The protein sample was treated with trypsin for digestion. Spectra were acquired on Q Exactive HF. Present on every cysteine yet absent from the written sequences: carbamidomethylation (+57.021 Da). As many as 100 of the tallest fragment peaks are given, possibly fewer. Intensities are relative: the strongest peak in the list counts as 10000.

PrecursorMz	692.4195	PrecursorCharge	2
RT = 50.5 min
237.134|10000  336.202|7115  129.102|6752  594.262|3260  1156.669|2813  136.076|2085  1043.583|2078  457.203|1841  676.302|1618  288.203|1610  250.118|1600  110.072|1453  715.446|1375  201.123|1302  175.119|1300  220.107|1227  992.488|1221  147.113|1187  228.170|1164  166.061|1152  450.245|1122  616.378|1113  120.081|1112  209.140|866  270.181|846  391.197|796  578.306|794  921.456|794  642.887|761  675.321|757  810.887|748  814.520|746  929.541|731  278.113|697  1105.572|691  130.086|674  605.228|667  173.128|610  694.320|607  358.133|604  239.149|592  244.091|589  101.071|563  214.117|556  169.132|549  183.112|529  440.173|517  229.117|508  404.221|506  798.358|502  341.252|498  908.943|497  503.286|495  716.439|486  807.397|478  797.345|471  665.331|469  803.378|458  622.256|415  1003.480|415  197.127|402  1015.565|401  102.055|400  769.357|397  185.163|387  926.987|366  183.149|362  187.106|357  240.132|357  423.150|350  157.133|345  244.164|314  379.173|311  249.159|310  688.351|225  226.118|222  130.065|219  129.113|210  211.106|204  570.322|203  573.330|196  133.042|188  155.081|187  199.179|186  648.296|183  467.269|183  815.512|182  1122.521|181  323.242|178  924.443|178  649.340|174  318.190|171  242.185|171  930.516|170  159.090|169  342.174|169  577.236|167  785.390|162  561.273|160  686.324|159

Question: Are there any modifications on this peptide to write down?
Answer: No, none to report.

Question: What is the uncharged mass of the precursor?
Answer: In daltons, 1382.824, from (m/z − 1.00728) × 2.

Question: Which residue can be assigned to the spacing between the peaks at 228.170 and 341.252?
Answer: The gap is 113.082, which matches leucine or isoleucine (L/I), residue mass 113.084.

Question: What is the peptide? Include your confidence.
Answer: VKLNDVVIVSAAR - very high

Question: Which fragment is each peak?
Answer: 175.119 y1 +R, 404.221 y4 +SAA, 616.378 y6 +IV, 715.446 y7 +V, 814.520 y8 +V, 929.541 y9 +D, 1043.583 y10 +N, 1156.669 y11 +L, 642.887 y12^2 +K, 228.170 b2 +VK, 341.252 b3 +L, 570.322 b5 +ND, 323.242 b3-18, 129.113 R immonium
Looks chimeric with: NYLANLNNYQR, charge 2, m/z 691.85; its peaks: 278.113 b2, 391.197 b3, 921.456 y7, 992.488 y8, 1105.572 y9